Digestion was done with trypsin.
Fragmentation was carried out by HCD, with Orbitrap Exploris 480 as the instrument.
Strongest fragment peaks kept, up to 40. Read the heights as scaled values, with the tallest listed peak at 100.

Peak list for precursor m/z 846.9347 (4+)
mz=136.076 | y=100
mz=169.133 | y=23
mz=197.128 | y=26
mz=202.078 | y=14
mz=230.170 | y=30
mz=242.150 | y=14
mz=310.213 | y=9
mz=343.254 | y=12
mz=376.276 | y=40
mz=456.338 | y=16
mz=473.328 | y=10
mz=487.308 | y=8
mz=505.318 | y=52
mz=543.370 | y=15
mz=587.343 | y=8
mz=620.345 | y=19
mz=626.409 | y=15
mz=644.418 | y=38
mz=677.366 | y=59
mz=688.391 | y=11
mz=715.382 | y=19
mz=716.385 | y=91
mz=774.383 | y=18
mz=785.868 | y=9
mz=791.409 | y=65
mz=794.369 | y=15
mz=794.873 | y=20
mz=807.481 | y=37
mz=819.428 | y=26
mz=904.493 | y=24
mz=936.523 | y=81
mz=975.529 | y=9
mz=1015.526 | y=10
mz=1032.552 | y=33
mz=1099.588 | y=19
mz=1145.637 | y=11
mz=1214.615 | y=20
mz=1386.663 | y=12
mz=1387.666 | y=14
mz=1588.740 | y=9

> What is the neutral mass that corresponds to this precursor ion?
Subtract 1.00728 from the m/z and multiply the result by 4: 3383.710 Da.

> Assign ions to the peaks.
{"376.276": "y1 +K(tmt)", "505.318": "y2 +E", "620.345": "y3 +D", "677.366": "y4 +G", "791.409": "y5 +N", "904.493": "y6 +L", "975.529": "y7 +A", "1032.552": "y8 +G", "1145.637": "y9 +L", "343.254": "b1 +(tmt)-L", "456.338": "b2 +L", "543.370": "b3 +S", "644.418": "b4 +T", "807.481": "b5 +Y", "936.523": "b6 +E", "1099.588": "b7 +Y", "1214.615": "b8 +D", "1386.663": "b10 +GD", "487.308": "y2-H2O", "774.383": "y5-NH3", "1015.526": "y8-NH3", "626.409": "b4-H2O", "169.133": "int(PV-CO)", "197.128": "int(PV)", "242.150": "int(IQ)", "310.213": "int(PVI)", "136.076": "immonium Y", "230.170": "tag ion", "1387.666": "b10 M+1"}

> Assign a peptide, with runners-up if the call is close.
(tmt)-LLSTYEYDGDNSPVIQGSALGALNGDEK(tmt) [99%]

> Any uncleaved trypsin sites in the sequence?
None present.

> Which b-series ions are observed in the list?
b1, b2, b3, b4, b5, b6, b7, b8 and b10.

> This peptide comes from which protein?
Elongation factor Tu (tuf, A0A0N0ZV85, Chryseobacterium indologenes), residues 157 to 184.